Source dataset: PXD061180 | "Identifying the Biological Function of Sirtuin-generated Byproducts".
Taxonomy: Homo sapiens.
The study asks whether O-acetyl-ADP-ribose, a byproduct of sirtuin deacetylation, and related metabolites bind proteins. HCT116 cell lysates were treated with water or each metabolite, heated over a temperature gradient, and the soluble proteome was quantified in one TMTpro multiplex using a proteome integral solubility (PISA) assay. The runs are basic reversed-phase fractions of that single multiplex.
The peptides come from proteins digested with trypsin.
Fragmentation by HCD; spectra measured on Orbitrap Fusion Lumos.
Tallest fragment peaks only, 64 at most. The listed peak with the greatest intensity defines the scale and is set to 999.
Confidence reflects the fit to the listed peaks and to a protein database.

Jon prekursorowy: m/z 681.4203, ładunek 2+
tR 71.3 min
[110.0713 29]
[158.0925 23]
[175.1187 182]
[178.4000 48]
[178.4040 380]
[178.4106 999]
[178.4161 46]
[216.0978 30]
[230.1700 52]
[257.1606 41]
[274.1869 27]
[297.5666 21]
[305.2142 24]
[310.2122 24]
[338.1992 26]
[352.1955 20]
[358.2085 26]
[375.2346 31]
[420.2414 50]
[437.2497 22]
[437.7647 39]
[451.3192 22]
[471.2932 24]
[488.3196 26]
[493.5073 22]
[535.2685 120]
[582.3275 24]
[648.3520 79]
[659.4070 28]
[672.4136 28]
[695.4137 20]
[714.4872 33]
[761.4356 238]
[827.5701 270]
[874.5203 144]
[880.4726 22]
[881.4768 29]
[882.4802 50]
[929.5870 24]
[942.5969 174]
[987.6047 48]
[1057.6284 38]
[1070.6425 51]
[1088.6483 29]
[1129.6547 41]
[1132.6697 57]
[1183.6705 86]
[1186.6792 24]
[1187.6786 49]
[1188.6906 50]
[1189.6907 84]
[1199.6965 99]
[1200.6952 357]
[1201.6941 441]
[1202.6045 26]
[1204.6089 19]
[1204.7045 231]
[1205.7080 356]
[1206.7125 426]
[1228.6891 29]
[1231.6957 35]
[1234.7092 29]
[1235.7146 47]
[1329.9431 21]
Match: (+304.21)-DDILILTVR
Confidence: 99%
Competing matches: none
Modified residues: a TMTpro tag on the N-terminus
Elemental formula: C55[13C]7H109N13[15N]2O18
Theoretical neutral mass: 1360.8251 Da
Protein: Sodium-coupled neutral amino acid symporter 1 (SLC38A1, Q9H2H9)
Location: 349-357
Neutral mass: 1360.826 Da
Residues the ladder does not order: none
Fragment assignments:
[110.0713 29] <?>
[158.0925 23] <y1-NH3>
[175.1187 182] <y1>
[178.4000 48] <?>
[178.4040 380] <?>
[178.4106 999] <?>
[178.4161 46] <?>
[216.0978 30] <?>
[230.1700 52] <?>
[257.1606 41] <y2-NH3>
[274.1869 27] <y2>
[297.5666 21] <?>
[305.2142 24] <cleaved tag>
[310.2122 24] <?>
[338.1992 26] <?>
[352.1955 20] <?>
[358.2085 26] <y3-NH3>
[375.2346 31] <y3>
[420.2414 50] <b1>
[437.2497 22] <?>
[437.7647 39] <?>
[451.3192 22] <?>
[471.2932 24] <y4-NH3>
[488.3196 26] <y4>
[493.5073 22] <?>
[535.2685 120] <b2>
[582.3275 24] <?>
[648.3520 79] <b3>
[659.4070 28] <?>
[672.4136 28] <parent-H2O++>
[695.4137 20] <?>
[714.4872 33] <y6>
[761.4356 238] <b4>
[827.5701 270] <y7>
[874.5203 144] <b5>
[880.4726 22] <?>
[881.4768 29] <?>
[882.4802 50] <?>
[929.5870 24] <?>
[942.5969 174] <y8>
[987.6047 48] <b6>
[1057.6284 38] <?>
[1070.6425 51] <b7-H2O>
[1088.6483 29] <b7>
[1129.6547 41] <?>
[1132.6697 57] <?>
[1183.6705 86] <?>
[1186.6792 24] <?>
[1187.6786 49] <?>
[1188.6906 50] <?>
[1189.6907 84] <?>
[1199.6965 99] <?>
[1200.6952 357] <?>
[1201.6941 441] <?>
[1202.6045 26] <?>
[1204.6089 19] <?>
[1204.7045 231] <?>
[1205.7080 356] <?>
[1206.7125 426] <?>
[1228.6891 29] <?>
[1231.6957 35] <?>
[1234.7092 29] <?>
[1235.7146 47] <?>
[1329.9431 21] <?>